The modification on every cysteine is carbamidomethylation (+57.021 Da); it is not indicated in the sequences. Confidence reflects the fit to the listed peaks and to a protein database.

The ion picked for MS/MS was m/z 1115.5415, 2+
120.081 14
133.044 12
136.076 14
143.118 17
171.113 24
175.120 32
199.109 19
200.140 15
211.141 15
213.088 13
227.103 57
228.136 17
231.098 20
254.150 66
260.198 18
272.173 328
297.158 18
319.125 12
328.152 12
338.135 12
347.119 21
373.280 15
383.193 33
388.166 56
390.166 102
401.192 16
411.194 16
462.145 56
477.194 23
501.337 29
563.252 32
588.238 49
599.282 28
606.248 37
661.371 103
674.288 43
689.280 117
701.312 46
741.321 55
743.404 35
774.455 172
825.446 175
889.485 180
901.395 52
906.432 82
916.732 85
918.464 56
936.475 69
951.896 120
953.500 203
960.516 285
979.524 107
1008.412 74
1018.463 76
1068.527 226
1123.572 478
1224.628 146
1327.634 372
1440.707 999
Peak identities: y2 at 260.20; y3 at 373.28; y4 at 501.34; y5 at 661.37; y6 at 774.46; y7 at 889.49; y8 at 960.52; y9 at 1123.57; y10 at 1224.63; y12 at 1440.71; b2 at 171.11; y15-H2O(2+) at 906.43; b3-H2O at 254.15; b4-H2O at 383.19; a2 at 143.12; internal-EP-CO at 199.11; internal-TE-H2O at 213.09; internal-EP at 227.10; internal-TE at 231.10; internal-TEP at 328.15; internal-PEY at 390.17; imm. C(cam) at 133.04; imm. Y at 136.08
Best candidate: AVTEPEYSETYADLCQLLK (confident, 99%)
Mods: only the fixed ones
Calculated monoisotopic mass: 2229.0511 Da
Intensity explained: 52%
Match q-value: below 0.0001
Measured neutral mass: 2229.068 Da
Residues the ladder does not order: A1-V2, T3-Y7, S8-E9, L18-K19
Apparently also in the isolation window: NLCWDVLCVDQPLVEDPR [z=2] - y1 at 175.12; b2 at 228.14; y2 at 272.17; b3 at 388.17; y7 at 825.45; y8 at 953.50; y9 at 1068.53; y11 at 1327.63

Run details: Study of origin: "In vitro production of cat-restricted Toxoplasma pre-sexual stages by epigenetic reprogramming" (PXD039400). The study's record names Homo sapiens and Toxoplasma gondii RH. Enzymatic digestion was performed using trypsin. Acquisition instrument: Q Exactive HF.